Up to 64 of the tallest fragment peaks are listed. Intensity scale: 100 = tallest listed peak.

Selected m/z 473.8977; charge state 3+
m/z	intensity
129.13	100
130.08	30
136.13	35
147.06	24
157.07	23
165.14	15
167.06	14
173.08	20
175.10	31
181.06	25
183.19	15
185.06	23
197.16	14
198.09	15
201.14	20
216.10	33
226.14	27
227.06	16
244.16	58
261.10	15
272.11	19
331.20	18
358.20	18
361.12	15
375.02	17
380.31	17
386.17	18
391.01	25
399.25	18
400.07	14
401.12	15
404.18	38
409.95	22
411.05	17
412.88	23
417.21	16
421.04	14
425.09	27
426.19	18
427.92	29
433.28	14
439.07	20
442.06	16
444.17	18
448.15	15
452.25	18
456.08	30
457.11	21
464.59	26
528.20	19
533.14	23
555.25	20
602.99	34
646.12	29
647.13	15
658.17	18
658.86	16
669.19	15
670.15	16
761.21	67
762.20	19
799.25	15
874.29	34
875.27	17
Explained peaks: 147.06: y1 | 244.16: y2 | 404.18: y3 | 533.14: y4 | 646.12: y5 | 761.21: y6 | 874.29: y7 | 602.99: y10^2 | 216.10: b2 | 331.20: b3 | 444.17: b8^2 | 129.13: y1-H2O | 226.14: y2-H2O | 198.09: b2-H2O | 528.20: b5-H2O | 647.13: y5 13C | 762.20: y6 13C | 875.27: y7 13C
What it could be: {"SQDSKIDIEC[+57.0215]PK": "near certain"}
PTMs: carbamidomethylation on C10
Molecular formula: C58H98N16O23S
Explained intensity: 39%
Order not shown by the fragments: S1-Q2, S4-K5

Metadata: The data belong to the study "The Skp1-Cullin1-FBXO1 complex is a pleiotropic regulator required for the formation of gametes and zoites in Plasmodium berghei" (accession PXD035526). The sample under study is from Plasmodium berghei anka. Sample conditions: strain: ANKA; extract: anti-HA co-immunoprecipitation. Fragment tolerance: 0.5 m/z.